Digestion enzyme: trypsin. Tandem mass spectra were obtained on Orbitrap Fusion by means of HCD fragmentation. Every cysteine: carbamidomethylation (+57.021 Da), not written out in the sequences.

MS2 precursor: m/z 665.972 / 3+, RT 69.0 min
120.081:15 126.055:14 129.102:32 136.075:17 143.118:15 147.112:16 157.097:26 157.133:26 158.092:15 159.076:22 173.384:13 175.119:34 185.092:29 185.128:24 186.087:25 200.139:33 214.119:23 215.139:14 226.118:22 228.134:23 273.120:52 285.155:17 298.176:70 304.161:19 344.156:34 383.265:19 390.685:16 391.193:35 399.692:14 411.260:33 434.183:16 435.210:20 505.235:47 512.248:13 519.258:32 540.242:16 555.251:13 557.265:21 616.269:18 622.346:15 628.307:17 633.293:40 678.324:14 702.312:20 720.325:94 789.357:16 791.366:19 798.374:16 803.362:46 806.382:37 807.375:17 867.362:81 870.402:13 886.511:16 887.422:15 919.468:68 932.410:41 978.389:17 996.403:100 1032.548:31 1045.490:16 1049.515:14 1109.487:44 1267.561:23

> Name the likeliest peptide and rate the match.
ASNAGGVATSALEM[Oxidation]SQNSER
Reliability: very strong, 99%

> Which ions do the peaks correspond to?
mz,ion
129.102,GV-CO internal
157.097,GV internal
157.133,AL-CO internal
158.092,y1-NH3
159.076,b2
175.119,y1
185.128,AL internal
186.087,NA internal
214.119,GGV internal
228.134,GVA internal
273.120,b3
285.155,AGGV internal
304.161,y2
344.156,b4
391.193,y3
434.183,y7++
505.235,y4
540.242,b7-NH3
555.251,y9++
557.265,b7
616.269,y5-NH3
628.307,b8
633.293,y5
702.312,y6-H2O
720.325,y6
789.357,y15-H2O++
798.374,y15++
803.362,y7-CH4SO
867.362,y7
870.402,b11-NH3
887.422,b11
932.410,y8-CH4SO
978.389,y8-H2O
996.403,y8
1045.490,y9-CH4SO
1109.487,y9
1267.561,y11

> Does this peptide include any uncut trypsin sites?
No missed cleavages.

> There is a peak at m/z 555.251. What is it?
At m/z 555.251 the ion is y9++, which denotes the last 9 residues (LEMSQNSER), charge 2+.

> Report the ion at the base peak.
The ion at m/z 996.403 is y8, corresponding to the last 8 residues (EMSQNSER), charge 1+.

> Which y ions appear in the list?
y1, y2, y3, y4, y5, y6, y7, y8, y9, y11 and y15.